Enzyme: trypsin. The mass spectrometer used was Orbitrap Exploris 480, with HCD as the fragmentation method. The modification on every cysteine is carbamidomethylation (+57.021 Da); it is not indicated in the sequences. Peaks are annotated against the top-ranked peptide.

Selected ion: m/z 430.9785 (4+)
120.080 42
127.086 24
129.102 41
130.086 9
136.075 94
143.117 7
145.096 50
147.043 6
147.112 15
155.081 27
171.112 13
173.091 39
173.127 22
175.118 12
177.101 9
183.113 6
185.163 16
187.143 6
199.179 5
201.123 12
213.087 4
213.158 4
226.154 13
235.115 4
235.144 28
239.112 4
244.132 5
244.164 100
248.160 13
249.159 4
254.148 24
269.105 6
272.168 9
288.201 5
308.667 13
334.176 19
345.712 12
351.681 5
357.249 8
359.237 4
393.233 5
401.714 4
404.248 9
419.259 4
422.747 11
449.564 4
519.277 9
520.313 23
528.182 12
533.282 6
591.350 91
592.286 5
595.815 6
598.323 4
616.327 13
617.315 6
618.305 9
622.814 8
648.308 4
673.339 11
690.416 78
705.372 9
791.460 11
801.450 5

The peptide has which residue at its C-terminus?
K, that is, lysine.

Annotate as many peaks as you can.
Imm-F: 120.080
y1-H2O: 129.102
y1-NH3: 130.086
Imm-Y: 136.075
y1: 147.112
a2: 235.144
y2: 248.160
y6²⁺: 308.667
y4: 404.248
y5: 519.277
y6-H2O: 598.323
y6: 616.327
y11²⁺: 622.814
y12²⁺: 673.339

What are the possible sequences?
1) YVITHDKTFPDGVTK [0.99]

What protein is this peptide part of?
Small ribosomal subunit protein eS6 (rps-6, Q9NEN6), residues 156 to 170.

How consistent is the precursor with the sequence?
The computed m/z is 430.9781; the error is therefore +1.0 ppm.

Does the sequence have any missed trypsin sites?
1; cleavage was missed after K7.

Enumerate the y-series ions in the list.
y1, y2, y4, y5, y6, y11 and y12.